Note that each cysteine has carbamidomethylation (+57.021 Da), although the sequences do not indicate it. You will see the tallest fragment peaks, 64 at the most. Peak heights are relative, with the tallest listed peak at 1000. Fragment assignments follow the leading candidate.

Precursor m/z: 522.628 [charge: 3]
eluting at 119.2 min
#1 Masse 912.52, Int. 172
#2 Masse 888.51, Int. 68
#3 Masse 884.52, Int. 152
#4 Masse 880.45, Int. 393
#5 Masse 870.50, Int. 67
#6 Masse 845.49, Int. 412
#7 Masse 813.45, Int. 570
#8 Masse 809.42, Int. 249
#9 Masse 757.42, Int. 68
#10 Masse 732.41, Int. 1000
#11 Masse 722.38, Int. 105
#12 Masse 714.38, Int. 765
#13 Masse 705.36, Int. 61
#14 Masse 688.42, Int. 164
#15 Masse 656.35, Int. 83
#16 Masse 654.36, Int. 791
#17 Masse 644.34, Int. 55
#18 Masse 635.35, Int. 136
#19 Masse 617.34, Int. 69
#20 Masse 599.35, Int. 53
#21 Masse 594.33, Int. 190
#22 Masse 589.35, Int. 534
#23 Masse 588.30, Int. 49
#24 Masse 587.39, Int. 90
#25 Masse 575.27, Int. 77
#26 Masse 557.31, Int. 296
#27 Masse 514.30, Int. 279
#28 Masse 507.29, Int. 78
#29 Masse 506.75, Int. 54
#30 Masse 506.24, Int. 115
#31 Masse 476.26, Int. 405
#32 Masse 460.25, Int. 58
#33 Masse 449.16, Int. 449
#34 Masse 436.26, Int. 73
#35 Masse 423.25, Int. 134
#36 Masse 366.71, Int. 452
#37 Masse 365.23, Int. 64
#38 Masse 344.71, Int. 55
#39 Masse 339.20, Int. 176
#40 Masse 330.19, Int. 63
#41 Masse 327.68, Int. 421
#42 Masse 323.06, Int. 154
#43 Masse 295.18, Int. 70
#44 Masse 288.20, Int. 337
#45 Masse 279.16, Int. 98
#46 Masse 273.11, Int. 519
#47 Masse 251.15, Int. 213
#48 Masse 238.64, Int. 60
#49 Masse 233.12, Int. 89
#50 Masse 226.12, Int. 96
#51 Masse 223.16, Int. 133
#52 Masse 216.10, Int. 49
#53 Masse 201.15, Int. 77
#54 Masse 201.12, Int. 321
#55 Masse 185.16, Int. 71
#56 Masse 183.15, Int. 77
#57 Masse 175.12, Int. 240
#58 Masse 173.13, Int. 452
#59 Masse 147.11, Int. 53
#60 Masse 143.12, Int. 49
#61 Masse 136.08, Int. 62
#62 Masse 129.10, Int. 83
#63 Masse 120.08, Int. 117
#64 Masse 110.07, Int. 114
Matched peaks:
175.12 y1
288.20 y2
460.25 y4
557.31 y5
279.16 y5^2
654.36 y6
327.68 y6^2
599.35 b5
714.38 b6
813.45 b7
912.52 b8
884.52 a8
Ranked matches:
  LRSELDVVPPGDLR [0.99]
Theoretical neutral mass: 1564.8573 Da
Bonds covered: 8 of 13
From protein: Putative gluconeogenesis factor (Rv1422, P9WMU5)
Protein positions: 44-57
Species: Mycobacterium tuberculosis

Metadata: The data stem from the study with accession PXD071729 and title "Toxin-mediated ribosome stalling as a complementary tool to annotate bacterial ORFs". The sample originates from Mycobacterium tuberculosis H37Rv. For digestion, trypsin was used. MS/MS acquired on Orbitrap Eclipse.